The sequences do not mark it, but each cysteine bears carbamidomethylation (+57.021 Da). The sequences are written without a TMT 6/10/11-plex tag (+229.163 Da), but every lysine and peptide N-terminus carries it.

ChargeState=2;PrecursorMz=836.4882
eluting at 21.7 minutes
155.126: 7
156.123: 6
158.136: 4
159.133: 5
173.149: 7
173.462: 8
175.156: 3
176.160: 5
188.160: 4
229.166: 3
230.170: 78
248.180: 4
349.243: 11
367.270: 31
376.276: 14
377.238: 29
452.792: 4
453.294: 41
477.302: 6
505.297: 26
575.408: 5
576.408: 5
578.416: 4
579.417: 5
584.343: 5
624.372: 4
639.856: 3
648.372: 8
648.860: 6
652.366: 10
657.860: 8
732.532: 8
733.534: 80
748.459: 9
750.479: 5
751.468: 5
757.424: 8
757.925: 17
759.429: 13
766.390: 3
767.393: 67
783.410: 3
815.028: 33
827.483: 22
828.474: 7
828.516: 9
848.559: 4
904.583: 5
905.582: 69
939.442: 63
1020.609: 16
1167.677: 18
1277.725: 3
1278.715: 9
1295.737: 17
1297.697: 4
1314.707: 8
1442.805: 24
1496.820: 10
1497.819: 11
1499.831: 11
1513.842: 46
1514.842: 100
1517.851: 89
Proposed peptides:
* FQFDGDKK 0.99
Chemical formula: C69[13C]12H125N14[15N]3O20
Calculated monoisotopic mass: 1670.9600 Da
Precursor mass error: +1.1 ppm
Explained intensity: 52%
Source protein: 6-phosphogluconate dehydrogenase, decarboxylating (PGD, P52209)
Residues the ladder does not order: none
Fragment assignments: 733.53 y2; 230.17 tag ion; 905.58 y4; 767.39 b4; 939.44 b6; 453.29 y4²⁺; 377.24 b1; 505.30 b2; 827.48 p-H2O²⁺; 1167.68 y6; 1295.74 y7; 1020.61 y5; 376.28 y1; 349.24 a1; 652.37 b3; 1278.72 y7-NH3; 648.37 y7²⁺; 648.86 b7²⁺; 477.30 a2; 584.34 y6²⁺; 624.37 a3; 848.56 y3; 1277.73 y7-H2O

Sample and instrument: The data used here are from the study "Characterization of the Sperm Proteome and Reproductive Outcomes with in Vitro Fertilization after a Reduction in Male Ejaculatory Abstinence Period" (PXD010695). The sample derives from Homo sapiens. Conditions of this sample: material: sperm from semen; clinical group: normal. Proteins were subjected to digestion with trypsin. The mass spectrometer used was Orbitrap Fusion, with HCD as the fragmentation method.